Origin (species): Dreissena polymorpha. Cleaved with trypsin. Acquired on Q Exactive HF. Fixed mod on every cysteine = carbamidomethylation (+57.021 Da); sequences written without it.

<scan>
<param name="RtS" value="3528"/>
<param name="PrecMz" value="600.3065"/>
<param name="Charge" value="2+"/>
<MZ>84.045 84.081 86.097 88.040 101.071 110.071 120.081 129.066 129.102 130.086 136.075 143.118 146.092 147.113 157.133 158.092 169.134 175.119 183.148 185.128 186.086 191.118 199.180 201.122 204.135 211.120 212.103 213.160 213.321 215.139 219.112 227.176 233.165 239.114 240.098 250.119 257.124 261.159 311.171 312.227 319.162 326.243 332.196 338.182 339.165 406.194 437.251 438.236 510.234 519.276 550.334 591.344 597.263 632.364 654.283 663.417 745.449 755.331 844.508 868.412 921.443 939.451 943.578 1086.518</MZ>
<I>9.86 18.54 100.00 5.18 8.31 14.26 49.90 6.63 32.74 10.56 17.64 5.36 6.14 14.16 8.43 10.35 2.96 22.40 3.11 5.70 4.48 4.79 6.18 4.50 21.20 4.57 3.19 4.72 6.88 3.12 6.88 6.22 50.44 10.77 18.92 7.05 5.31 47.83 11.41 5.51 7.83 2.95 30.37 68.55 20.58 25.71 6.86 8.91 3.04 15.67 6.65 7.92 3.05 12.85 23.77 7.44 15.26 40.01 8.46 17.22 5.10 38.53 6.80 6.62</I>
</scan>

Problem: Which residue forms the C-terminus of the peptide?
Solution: R, arginine.

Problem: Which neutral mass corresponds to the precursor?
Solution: 1198.598 Da, obtained as 2 × (m/z − 1.00728).

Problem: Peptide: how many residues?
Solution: Length: 11 residues.

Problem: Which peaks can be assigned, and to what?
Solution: 175.12 y1 +R | 338.18 y2 +Y | 510.23 y4 +GD | 597.26 y5 +S | 654.28 y6 +G | 755.33 y7 +T | 868.41 y8 +L | 939.45 y9 +A | 1086.52 y10 +F | 261.16 b2 +IF | 332.20 b3 +A | 158.09 y1-NH3 | 921.44 y9-H2O | 233.17 a2 | 157.13 AL-CO internal | 185.13 AL internal | 191.12 FA-CO internal | 215.14 LT internal | 219.11 FA internal | 86.10 imm. L/I | 88.04 imm. D | 120.08 imm. F | 136.08 imm. Y

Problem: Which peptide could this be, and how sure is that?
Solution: IFALTGSGDYR 99%
Likely co-fragmented peptide: QQVVILISDGK/2 at m/z 600.35, with 147.11 y1 | 204.14 y2 | 257.12 b2 | 319.16 y3 | 406.19 y4 | 519.28 y5 | 632.36 y6 | 745.45 y7 | 844.51 y8 | 943.58 y9